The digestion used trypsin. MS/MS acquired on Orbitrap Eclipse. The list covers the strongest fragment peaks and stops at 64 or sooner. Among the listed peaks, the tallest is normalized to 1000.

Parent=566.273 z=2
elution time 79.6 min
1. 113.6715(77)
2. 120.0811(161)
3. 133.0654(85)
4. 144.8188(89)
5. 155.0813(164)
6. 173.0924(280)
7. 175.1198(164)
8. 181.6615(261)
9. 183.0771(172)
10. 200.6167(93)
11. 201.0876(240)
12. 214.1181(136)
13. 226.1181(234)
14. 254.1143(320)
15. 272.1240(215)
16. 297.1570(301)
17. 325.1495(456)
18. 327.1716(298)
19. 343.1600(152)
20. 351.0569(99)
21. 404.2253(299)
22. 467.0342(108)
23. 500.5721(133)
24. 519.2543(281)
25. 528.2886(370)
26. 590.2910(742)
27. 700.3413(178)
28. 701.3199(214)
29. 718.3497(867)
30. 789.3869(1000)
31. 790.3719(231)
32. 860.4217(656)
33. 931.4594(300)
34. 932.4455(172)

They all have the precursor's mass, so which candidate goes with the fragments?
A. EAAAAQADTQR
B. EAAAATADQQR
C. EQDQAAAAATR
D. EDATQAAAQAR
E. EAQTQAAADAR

Answer: A

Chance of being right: 99%
Identified fragments: 173.0924 a2 | 175.1198 y1 | 183.0771 b2-18 | 201.0876 b2 | 214.1181 internal AAA | 254.1143 b3-18 | 272.1240 b3 | 325.1495 b4-18 | 343.1600 b4 | 404.2253 y3 | 519.2543 y4 | 590.2910 y5 | 700.3413 y6-18 | 701.3199 y6-17 | 718.3497 y6 | 789.3869 y7 | 860.4217 y8 | 931.4594 y9